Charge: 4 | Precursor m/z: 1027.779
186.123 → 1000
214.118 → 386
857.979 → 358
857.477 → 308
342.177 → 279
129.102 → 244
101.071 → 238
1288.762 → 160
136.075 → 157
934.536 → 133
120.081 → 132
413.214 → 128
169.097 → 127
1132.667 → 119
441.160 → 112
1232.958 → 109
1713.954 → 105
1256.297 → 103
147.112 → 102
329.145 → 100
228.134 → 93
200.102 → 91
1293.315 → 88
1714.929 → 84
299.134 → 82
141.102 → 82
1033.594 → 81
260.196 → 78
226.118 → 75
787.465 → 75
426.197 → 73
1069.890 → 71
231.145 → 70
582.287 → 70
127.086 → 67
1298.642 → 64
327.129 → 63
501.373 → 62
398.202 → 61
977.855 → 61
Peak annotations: 147.112: y(1), 260.196: y(2), 501.373: y(4), 787.465: y(7), 934.536: y(8), 1033.594: y(9), 1132.667: y(10), 1288.762: y(12), 1713.954: y(16), 857.477: y(16)(2+), 214.118: b(2), 342.177: b(3), 413.214: b(4), 129.102: y(1)-H2O, 186.123: a(2), 200.102: int QA, 228.134: int VQ, 327.129: int PDN, 329.145: int QAE, 426.197: int PDNV, 582.287: int PDNVGV, 101.071: immonium Q, 120.081: immonium F, 857.979: y(16)(2+) isotope
Possible identities:
  NVQAEEMVEFSSGLKGMSLNLEPDNVGVVVFGNDKLIK with an M+1 precursor: high, 85%
Modifications: none | Theoretical neutral mass: 4106.0704 Da | Matched intensity: 76% | Cleavages seen: 12 of 37 | Precursor neutral mass: 4107.087 Da (M+1 peak)

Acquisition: The analysed material came from Homo sapiens. Sample details: method: strong cation exchange fractionation; extract: strong cation exchange peptide fraction; fraction: SCX fraction 2. The protein sample was treated with trypsin for digestion. Method used for fragmentation: HCD.